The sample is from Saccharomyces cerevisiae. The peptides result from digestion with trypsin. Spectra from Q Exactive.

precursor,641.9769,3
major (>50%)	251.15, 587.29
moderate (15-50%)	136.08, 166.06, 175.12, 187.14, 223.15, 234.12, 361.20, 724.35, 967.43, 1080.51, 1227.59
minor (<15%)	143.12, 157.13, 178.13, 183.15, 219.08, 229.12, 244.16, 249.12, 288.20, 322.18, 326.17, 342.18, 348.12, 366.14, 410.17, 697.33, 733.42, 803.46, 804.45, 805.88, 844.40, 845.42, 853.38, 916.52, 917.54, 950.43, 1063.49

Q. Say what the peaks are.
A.
- y1, 175.12
- int(AM(ox)), 219.08
- a2, 223.15
- int(EV), 229.12
- b2, 251.15
- b3, 322.18
- int(AM(ox)E), 348.12
- y2, 361.20
- y4, 587.29
- b6, 697.33
- y5, 724.35
- b7, 844.40
- y7, 967.43
- y8-NH3, 1063.49
- y8, 1080.51
- y9, 1227.59

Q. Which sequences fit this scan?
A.
1. LHAM(ox)EVFLNEHPEWR (very strong)

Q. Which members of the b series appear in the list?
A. b2, b3, b6 and b7.

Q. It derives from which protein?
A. Alpha,alpha-trehalose-phosphate synthase [UDP-forming] 56 kDa subunit (TPS1, Q00764), residues 304 to 318.

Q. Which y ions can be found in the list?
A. y1, y2, y4, y5, y7, y8 and y9.

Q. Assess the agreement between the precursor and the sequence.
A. The mass error is -0.5 ppm, as the calculated m/z is 641.9772.